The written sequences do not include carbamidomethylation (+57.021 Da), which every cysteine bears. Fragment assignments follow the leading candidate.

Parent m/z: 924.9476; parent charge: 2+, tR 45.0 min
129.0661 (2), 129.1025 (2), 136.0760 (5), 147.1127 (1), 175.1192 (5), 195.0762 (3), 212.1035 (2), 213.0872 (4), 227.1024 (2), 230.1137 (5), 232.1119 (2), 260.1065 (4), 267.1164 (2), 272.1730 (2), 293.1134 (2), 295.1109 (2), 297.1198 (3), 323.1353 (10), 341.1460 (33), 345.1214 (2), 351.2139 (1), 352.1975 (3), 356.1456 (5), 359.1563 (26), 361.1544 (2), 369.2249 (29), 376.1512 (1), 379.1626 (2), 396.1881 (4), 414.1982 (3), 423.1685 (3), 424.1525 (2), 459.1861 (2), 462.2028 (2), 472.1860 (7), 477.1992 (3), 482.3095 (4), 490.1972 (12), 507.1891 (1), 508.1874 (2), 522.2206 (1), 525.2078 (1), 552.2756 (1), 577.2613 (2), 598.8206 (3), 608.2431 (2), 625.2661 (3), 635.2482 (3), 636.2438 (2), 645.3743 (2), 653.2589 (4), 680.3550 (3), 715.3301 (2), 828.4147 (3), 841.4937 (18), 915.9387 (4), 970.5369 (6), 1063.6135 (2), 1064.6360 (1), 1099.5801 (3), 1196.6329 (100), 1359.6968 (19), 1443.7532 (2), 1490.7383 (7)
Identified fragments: y1+ +R (175.1192), y2+ +P (272.1730), y3+ +P (369.2249), y4+ +L (482.3095), y5+ +Y (645.3743), y7+ +PV (841.4937), y8+ +E (970.5369), y9+ +E (1099.5801), y10+ +P (1196.6329), y10++ (598.8206), y11+ +Y (1359.6968), y11++ (680.3550), y12+ +M (1490.7383), b3+ +ETQ (359.1563), b4+ +M (490.1972), b5+ +Y (653.2589), y3-H2O+ (351.2139), y3-NH3+ (352.1975), b2-H2O+ (213.0872), b3-H2O+ (341.1460), b4-H2O+ (472.1860), b5-H2O+ (635.2482), a4+ (462.2028), a5+ (625.2661), prec-H2O++ (915.9387), int TQ-H2O (212.1035), int PE (227.1024), int TQ (230.1137), int QM-CO (232.1119), int QM (260.1065), int MY-CO (267.1164), int MY (295.1109), int PEE (356.1456), int TQM (361.1544), int QMY (423.1685), int PEEPV (552.2756), int PEEPVY (715.3301), Y immonium (136.0760), b5-H2O+ isotope (636.2438)
Possible peptides:
#1 ETQMYPEEPVYLPPR - confident, 99%
Intensity explained: 85%
Bond coverage: 11 of 14
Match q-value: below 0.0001
Organism: Photorhabdus laumondii
Neutral mass: 1847.881 Da
Order not shown by the fragments: E1-Q3, P9-V10

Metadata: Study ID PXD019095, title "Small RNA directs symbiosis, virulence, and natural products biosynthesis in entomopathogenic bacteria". Sample origin: Photorhabdus laumondii. The study examines how the Hfq-dependent small RNA ArcZ controls specialized metabolite production in entomopathogenic bacteria by base-pairing with the mRNA of the repressor HexA. Label-free proteomics of bacterial cell pellets was used alongside transcriptomics to describe the regulon. Cleaved with trypsin. Instrument | Q Exactive.